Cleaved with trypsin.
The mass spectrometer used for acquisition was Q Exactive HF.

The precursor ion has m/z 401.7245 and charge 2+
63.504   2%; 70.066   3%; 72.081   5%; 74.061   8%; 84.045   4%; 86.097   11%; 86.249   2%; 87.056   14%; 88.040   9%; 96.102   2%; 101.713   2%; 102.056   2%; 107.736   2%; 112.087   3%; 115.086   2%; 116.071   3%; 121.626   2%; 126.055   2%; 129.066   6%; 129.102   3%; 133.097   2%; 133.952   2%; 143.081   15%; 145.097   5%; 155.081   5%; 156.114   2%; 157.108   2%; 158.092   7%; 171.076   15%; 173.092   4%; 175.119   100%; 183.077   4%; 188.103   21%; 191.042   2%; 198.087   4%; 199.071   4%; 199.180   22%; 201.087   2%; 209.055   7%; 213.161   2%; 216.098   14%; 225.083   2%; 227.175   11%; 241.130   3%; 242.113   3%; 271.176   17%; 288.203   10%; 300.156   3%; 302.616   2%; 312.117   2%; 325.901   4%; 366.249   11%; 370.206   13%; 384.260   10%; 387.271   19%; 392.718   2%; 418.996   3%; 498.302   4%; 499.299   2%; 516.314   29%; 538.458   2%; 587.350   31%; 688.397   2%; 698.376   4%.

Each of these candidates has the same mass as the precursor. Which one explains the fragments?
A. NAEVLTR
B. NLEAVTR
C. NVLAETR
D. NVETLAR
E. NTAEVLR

Answer: E
Tally of matched b and y ions: 2 for A, 2 for B, 2 for C, 2 for D and 7 for E.

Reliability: high
Peaks accounted for:
175.119  y1
288.203  y2
387.271  y3
516.314  y4
587.350  y5
688.397  y6
216.098  b2
157.108  y1-H2O
158.092  y1-NH3
271.176  y2-NH3
498.302  y4-H2O
198.087  b2-H2O
199.071  b2-NH3
87.056  a1
188.103  a2
392.718  precursor-H2O 2+
145.097  int. TA-CO
155.081  int. TA-H2O
173.092  int. TA
183.077  int. AE-H2O
201.087  int. AE
213.161  int. VL
300.156  int. AEV
72.081  Imm-V
74.061  Imm-T
84.045  Imm-E-H2O
86.097  Imm-L/I
102.056  Imm-E
112.087  Imm-R-NH3